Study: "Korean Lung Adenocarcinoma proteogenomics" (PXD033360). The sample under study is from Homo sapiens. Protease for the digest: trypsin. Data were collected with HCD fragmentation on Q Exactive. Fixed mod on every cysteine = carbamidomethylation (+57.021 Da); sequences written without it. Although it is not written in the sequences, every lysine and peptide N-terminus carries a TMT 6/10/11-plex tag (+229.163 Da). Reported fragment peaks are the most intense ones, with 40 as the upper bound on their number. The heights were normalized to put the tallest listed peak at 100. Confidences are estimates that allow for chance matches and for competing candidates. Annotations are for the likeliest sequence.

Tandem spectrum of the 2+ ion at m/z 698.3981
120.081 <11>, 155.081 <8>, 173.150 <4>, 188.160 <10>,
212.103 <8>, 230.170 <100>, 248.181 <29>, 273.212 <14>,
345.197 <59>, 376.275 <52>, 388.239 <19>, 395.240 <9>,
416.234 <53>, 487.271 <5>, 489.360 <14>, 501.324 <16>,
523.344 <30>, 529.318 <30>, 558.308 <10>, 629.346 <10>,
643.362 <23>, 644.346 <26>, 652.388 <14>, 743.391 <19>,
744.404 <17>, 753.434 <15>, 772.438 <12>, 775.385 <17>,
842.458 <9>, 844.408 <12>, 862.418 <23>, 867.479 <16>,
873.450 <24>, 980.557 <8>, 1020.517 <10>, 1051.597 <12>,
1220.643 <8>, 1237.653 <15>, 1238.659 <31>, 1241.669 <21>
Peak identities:
- 376.28: y1
- 523.34: y2
- 652.39: y3
- 753.43: y4
- 867.48: y5
- 980.56: y6
- 1051.60: y7
- 345.20: b1
- 416.23: b2
- 529.32: b3
- 643.36: b4
- 744.40: b5
- 873.45: b6
- 1020.52: b7
- 388.24: a2
- 501.32: a3
- 120.08: immonium F
- 230.17: cleaved tag
First choice: DAINTEFK
Est. probability: 0.99
Runners-up: none
Chemical formula: C57[13C]8H104N12[15N]2O19; Theoretical neutral mass: 1394.7811 Da; Precursor mass error: +0.4 ppm; Bond coverage: 7 of 7; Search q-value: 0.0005; From protein: Vimentin (VIM, P08670); Protein's organism: Homo sapiens; Order taken from the database: none